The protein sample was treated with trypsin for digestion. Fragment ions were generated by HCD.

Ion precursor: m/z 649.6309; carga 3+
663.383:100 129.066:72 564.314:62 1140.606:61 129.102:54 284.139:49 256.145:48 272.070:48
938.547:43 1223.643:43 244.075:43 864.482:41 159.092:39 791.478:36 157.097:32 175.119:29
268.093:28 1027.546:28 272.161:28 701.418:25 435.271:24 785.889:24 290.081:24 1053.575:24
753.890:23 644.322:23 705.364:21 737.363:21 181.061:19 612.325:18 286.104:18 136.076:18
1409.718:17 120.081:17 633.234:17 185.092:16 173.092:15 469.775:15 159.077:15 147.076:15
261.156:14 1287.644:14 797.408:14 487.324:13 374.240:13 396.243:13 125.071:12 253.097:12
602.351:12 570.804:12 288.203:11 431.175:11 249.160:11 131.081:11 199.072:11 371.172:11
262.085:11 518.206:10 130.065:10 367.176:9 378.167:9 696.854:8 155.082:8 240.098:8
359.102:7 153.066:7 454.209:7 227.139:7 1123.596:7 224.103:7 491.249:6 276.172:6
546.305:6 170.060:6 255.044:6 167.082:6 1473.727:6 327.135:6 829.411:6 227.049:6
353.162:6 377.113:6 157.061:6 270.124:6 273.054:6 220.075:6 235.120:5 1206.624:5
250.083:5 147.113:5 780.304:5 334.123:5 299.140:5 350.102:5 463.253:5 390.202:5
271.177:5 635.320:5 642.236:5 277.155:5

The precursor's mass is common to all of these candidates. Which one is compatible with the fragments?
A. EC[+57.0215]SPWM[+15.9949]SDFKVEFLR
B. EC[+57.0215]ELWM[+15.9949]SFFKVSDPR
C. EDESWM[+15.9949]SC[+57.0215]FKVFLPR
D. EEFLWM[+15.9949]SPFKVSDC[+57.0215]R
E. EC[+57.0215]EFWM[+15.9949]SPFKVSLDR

A fits best.

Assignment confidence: 99%
Identified fragments:
y1 175.119
y2 288.203
y3 435.271
y4 564.314
y5 663.383
y6 791.478
y6^2+ 396.243
y7 938.547
y7^2+ 469.775
y8 1053.575
y9 1140.606
y9^2+ 570.804
y10 1287.644
y10^2+ 644.322
y11 1473.727
y11^2+ 737.363
y12^2+ 785.889
y13^2+ 829.411
b2 290.081
b3 377.113
y2-NH3 271.177
y4-H2O 546.305
y10-CH4SO 1223.643
y10-CH4SO^2+ 612.325
y10-H2O^2+ 635.320
y11-CH4SO 1409.718
y11-CH4SO^2+ 705.364
y12-CH4SO^2+ 753.890
y13-CH4SO^2+ 797.408
b2-H2O 272.070
b3-H2O 359.102
b5-H2O 642.236
a2 262.085
internal-M[+15.9949]SD 350.102
internal-SPW-H2O 353.162
internal-SPW 371.172
internal-EFL 390.202
internal-PWM[+15.9949] 431.175
internal-SPWM[+15.9949] 518.206
internal-PWM[+15.9949]SD 633.234
internal-PWM[+15.9949]SDF 780.304
imm(F) 120.081
imm(W) 159.092